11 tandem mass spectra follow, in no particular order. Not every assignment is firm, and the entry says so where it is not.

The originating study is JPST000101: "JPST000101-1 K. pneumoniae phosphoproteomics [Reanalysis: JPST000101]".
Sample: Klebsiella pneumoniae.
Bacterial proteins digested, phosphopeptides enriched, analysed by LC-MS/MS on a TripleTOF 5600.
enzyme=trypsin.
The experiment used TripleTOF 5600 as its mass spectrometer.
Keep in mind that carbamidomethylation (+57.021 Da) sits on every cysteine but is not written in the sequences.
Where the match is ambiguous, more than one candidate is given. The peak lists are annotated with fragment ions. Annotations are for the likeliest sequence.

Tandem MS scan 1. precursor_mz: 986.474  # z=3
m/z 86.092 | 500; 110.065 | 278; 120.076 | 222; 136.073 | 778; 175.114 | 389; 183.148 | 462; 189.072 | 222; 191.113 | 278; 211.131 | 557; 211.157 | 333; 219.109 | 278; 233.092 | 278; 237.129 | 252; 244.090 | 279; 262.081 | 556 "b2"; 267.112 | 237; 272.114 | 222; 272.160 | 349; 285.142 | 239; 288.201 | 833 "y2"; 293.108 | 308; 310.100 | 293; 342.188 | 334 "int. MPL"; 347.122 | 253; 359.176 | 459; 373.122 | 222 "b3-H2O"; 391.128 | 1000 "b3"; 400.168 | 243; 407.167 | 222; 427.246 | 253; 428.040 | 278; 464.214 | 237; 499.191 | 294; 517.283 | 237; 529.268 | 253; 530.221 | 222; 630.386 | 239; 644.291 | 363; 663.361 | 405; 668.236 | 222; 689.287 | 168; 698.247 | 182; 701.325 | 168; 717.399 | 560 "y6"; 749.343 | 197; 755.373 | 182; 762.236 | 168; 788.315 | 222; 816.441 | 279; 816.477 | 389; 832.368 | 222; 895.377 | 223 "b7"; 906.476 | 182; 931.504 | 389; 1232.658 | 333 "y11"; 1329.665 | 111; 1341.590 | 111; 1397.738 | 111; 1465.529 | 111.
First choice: M(ox)NEYMPLYAFANTYSTLDVSLNDLR
How sure: strong
Backbone bonds with an ion: 6 of 24
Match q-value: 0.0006

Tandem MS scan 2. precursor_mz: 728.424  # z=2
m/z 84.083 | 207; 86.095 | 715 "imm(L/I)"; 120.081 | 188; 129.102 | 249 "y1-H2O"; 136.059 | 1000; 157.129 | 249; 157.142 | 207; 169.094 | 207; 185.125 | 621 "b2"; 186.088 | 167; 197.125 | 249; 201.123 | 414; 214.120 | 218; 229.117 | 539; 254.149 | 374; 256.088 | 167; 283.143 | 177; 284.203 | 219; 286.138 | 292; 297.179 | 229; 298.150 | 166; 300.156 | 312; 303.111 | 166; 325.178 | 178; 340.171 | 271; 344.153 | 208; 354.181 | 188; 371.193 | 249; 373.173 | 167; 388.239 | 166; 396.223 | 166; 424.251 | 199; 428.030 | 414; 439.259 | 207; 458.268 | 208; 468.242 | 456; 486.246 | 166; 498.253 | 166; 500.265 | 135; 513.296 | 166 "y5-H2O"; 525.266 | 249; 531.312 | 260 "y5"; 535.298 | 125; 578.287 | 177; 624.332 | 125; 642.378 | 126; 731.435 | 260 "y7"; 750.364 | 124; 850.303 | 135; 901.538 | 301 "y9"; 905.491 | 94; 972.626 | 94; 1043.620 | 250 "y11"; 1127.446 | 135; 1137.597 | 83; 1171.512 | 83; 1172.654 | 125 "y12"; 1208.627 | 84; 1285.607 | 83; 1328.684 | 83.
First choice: AIVEAAGLTVGDIVK
How sure: strong
Backbone bonds with an ion: 6 of 14
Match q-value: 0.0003

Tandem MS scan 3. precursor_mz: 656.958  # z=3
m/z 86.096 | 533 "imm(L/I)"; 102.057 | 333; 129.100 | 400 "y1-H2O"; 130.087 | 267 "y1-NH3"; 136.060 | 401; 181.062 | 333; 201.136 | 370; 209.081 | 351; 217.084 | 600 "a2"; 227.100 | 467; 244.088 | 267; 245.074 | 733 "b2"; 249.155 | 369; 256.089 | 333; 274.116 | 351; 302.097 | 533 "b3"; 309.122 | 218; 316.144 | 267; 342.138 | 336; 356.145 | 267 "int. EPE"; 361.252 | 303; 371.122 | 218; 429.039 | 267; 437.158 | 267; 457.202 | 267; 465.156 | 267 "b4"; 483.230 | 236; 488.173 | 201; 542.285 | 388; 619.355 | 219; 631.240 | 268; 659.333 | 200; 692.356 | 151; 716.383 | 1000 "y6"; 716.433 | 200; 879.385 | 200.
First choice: DEGYISDTGDAEPEETLK
How sure: weak

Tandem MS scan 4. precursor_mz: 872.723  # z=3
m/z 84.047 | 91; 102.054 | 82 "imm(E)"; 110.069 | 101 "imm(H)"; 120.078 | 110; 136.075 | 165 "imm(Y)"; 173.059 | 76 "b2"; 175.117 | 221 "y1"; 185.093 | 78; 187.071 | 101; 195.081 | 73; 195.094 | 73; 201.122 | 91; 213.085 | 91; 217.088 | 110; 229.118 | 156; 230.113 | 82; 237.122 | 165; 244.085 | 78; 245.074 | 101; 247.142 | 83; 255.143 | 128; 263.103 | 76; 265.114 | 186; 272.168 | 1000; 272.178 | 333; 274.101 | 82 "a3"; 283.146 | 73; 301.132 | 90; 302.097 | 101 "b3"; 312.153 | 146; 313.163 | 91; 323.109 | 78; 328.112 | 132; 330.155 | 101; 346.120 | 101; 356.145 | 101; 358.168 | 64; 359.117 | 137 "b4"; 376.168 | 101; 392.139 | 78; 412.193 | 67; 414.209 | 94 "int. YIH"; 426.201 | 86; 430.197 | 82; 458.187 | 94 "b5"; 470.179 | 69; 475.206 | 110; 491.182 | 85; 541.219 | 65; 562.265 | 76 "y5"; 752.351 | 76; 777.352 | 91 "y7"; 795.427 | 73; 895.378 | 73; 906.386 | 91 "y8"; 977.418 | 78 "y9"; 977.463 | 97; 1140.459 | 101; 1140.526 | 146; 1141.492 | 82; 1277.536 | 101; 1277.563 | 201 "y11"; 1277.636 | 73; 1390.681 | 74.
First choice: DGEGVLFDETYIHYAENTSGENR
How sure: strong
Backbone bonds with an ion: 10 of 22
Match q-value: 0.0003

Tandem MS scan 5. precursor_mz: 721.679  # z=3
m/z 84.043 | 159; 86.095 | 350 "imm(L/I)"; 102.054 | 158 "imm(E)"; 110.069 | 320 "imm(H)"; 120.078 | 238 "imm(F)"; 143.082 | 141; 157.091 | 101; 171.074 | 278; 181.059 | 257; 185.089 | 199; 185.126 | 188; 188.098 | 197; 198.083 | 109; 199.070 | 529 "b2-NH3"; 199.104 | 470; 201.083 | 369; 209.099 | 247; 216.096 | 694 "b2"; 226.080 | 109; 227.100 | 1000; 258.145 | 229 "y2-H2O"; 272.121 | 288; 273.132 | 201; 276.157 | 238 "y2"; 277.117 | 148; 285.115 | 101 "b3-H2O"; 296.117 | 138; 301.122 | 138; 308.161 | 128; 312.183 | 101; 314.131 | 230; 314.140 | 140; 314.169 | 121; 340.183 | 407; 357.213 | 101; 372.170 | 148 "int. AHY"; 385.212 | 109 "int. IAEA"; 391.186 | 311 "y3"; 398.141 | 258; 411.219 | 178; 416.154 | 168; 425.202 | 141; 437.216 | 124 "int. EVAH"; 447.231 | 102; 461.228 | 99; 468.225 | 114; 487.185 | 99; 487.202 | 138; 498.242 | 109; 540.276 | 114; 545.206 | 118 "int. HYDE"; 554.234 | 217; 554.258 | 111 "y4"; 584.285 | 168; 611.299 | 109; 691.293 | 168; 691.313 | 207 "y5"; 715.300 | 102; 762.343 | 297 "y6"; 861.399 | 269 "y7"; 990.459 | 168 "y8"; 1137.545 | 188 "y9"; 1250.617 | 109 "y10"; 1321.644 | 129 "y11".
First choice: NTSPEIAEAIFEVAHYDEK
How sure: very strong
Backbone bonds with an ion: 11 of 18
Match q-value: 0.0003

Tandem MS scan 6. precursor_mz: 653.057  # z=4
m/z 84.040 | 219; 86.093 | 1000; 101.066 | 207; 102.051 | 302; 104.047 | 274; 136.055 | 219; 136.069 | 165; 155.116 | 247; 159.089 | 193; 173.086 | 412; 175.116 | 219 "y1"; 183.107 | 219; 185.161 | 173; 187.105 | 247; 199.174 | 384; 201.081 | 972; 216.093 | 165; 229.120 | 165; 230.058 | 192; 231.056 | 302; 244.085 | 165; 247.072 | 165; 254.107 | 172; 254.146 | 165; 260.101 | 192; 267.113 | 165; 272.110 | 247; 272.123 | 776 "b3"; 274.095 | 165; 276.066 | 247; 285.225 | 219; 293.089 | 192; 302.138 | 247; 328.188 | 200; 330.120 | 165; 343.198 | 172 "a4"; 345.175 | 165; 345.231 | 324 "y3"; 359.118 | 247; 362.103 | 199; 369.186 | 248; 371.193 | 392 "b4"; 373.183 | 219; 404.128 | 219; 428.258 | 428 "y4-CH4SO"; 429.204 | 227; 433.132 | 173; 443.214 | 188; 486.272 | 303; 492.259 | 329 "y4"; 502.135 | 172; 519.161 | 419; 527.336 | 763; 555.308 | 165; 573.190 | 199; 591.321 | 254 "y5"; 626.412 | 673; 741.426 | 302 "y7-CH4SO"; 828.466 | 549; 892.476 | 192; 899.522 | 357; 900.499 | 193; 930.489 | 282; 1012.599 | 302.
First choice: AEAVCDQDAMDDVILASDVVM(ox)VAR
How sure: strong
Backbone bonds with an ion: 6 of 23
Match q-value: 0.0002

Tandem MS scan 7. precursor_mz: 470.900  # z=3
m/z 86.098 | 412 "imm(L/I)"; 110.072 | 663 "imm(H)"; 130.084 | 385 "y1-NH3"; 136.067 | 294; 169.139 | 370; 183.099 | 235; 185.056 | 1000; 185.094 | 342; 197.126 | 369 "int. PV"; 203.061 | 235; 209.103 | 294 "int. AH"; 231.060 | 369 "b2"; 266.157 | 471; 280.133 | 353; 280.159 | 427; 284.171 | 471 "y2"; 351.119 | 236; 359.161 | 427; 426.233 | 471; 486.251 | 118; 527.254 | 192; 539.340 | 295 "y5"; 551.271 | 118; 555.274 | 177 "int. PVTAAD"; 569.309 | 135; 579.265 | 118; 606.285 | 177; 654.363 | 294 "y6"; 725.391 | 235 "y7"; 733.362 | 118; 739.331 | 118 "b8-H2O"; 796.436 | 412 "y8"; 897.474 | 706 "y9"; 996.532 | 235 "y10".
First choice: DDSPVTAADIAAHK
How sure: very strong
Backbone bonds with an ion: 8 of 13
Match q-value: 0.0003

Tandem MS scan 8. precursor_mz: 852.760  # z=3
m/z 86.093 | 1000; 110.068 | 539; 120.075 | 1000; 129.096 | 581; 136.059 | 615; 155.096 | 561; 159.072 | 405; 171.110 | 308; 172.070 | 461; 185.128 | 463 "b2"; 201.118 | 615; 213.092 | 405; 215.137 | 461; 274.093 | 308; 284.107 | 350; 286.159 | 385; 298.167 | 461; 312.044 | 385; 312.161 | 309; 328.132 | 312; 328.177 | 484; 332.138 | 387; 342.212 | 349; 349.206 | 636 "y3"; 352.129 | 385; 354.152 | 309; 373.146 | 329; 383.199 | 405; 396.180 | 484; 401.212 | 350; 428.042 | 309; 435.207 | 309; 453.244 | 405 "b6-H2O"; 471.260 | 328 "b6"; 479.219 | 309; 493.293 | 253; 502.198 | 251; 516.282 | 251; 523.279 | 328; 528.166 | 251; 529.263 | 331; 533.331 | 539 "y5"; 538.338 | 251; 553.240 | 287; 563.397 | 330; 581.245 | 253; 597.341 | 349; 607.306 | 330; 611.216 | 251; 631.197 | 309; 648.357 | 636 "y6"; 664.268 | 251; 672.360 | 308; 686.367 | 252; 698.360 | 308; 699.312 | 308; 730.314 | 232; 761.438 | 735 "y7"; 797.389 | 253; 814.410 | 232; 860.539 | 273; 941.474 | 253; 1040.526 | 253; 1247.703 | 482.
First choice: ALTGAGLSCTTFESGNEVLDALTTK
How sure: strong
Backbone bonds with an ion: 6 of 24
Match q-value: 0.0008

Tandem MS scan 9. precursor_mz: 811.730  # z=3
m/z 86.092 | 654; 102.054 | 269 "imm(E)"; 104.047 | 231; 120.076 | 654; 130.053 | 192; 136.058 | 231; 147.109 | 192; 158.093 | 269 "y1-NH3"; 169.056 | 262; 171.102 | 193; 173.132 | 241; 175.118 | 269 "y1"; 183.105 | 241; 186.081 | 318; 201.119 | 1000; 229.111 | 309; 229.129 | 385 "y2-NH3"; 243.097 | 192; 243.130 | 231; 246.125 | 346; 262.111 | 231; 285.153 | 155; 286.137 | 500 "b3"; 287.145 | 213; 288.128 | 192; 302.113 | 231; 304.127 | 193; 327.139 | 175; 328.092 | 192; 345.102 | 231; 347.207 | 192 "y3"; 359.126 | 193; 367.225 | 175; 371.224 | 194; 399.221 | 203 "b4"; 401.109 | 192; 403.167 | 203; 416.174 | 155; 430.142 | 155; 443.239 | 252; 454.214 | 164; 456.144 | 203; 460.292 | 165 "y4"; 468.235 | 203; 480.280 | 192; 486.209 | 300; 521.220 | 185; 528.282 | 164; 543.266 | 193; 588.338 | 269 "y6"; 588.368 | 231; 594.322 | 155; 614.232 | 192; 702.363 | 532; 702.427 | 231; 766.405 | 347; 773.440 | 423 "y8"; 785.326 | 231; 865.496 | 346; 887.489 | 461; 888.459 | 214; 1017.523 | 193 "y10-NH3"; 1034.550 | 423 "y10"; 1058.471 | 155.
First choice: DLGIEDNDWIEVFNANGALTAR
How sure: strong
Backbone bonds with an ion: 8 of 21
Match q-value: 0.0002

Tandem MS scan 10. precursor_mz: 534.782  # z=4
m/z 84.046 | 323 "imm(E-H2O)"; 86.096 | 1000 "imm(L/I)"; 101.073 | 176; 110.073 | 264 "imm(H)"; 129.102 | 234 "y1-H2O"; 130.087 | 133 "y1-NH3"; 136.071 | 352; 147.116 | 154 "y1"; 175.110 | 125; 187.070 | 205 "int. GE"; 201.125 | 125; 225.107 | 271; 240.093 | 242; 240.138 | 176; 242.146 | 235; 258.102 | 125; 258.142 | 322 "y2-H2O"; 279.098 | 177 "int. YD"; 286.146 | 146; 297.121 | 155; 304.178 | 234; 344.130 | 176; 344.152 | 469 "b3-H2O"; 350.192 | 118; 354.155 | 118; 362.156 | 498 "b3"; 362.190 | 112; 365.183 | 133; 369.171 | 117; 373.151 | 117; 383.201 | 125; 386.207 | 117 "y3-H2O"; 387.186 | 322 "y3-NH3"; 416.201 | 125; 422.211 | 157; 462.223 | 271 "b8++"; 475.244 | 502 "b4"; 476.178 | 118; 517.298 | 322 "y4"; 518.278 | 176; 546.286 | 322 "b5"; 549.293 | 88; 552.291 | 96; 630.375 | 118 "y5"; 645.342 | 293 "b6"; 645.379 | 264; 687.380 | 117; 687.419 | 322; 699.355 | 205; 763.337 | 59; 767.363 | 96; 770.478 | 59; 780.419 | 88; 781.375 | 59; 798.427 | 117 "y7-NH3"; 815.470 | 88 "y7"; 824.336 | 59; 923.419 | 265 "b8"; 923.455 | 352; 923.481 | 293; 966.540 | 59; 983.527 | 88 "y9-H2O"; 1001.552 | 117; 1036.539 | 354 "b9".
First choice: SHHIAVYDIVGEQGLLQEK
How sure: very strong
Backbone bonds with an ion: 10 of 18
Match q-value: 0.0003

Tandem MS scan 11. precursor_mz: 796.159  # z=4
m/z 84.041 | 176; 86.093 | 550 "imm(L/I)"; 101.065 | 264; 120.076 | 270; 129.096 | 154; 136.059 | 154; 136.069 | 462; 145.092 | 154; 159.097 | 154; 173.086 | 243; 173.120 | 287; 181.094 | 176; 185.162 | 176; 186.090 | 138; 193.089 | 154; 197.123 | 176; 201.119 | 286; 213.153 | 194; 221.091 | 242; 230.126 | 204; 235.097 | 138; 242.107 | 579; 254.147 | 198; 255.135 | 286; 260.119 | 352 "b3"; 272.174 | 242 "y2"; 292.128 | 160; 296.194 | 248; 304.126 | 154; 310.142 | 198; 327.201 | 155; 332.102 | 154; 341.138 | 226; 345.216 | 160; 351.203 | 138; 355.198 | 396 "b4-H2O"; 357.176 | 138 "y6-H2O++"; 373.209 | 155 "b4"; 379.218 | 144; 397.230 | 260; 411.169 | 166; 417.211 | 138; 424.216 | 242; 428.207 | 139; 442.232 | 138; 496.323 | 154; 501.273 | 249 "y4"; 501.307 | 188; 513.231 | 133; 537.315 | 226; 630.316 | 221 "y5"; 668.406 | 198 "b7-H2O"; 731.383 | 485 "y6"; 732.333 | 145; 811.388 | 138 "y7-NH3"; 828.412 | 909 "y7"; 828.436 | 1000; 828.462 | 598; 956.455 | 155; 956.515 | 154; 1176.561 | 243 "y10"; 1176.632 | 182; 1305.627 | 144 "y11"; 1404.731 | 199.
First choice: TASIITVFSVSEDGSVLAVEGYQPTETQPR
How sure: strong
Backbone bonds with an ion: 9 of 29
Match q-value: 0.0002